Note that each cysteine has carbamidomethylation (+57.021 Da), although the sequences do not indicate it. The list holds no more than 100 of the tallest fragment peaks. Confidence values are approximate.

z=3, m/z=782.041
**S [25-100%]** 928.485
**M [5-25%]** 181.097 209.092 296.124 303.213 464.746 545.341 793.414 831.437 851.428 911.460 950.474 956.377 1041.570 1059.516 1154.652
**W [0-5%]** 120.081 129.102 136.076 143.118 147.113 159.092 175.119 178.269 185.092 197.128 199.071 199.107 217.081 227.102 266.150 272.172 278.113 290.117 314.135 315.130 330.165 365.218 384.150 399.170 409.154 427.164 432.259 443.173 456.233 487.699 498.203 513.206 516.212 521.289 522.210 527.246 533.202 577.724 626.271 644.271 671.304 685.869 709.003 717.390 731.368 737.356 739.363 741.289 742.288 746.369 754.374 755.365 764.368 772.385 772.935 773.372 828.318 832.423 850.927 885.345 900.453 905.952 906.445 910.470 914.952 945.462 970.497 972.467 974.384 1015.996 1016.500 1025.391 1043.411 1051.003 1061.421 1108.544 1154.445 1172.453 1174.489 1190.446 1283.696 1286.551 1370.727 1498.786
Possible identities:
  [+42.0106]-SPSMAQDSGASELLPNGDLEKR - 0.85
PTMs: acetylation on the N-terminus; Molecular formula: C96H158N28O38S; Theoretical neutral mass: 2343.1013 Da; Matched intensity: 75%; Bond coverage: 18 of 21; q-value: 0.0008; Source protein: DNA (cytosine-5)-methyltransferase 3A (DNMT3A, Q9Y6K1); Observed mass: 2343.101 Da
Peak annotations: 928.485 -> y8, 464.746 -> y8++, 1041.570 -> y9, 1059.516 -> y20++, 209.092 -> b2-H2O, 950.474 -> y18++, 911.460 -> y8-NH3, 296.124 -> b3-H2O, 956.377 -> b10-H2O, 831.437 -> y7, 1154.652 -> y10, 851.428 -> y16++ 13C, 793.414 -> y15++, 545.341 -> y4, 303.213 -> y2, 175.119 -> y1, 914.952 -> y17++, 717.390 -> y6, 850.927 -> y16++, 1016.500 -> y19++ 13C, 1370.727 -> y12, 906.445 -> y17-NH3++, 427.164 -> b4-H2O, 521.289 -> y9++, 199.107 -> a2, 199.071 -> internal SE-H2O, 1043.411 -> b11-H2O, 498.203 -> b5-H2O, 1172.453 -> b12-H2O, 1051.003 -> y20-NH3++, 1283.696 -> y11, 910.470 -> y8-H2O, 1015.996 -> y19++, 217.081 -> internal SE, 885.345 -> b9-H2O, 456.233 -> y8-NH3++, 227.102 -> b2, 185.092 -> internal PS, 314.135 -> b3, 1498.786 -> y14, 315.130 -> internal AQD, 384.150 -> internal PNGD, 1061.421 -> b11, 974.384 -> b10, 905.952 -> y17-H2O++, 516.212 -> b5, 432.259 -> y3, 330.165 -> internal SEL, 828.318 -> b8-H2O, 644.271 -> b6, 741.289 -> b7-H2O, 290.117 -> internal SMA, 685.869 -> y12++

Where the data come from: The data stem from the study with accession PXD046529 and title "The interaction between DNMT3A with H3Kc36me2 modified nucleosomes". Organism(s): Homo sapiens. The sample: material: recombinant DNMT3A1 (1-427) in complex with H3Kc36me2 nucleosomes; treatment: EDC/sulfo-NHS cross-linking; extract: gel bands above DNMT3A1 1-427, tryptic digest. The proteins were cleaved with trypsin. The mass spectrometer was Orbitrap Fusion Lumos.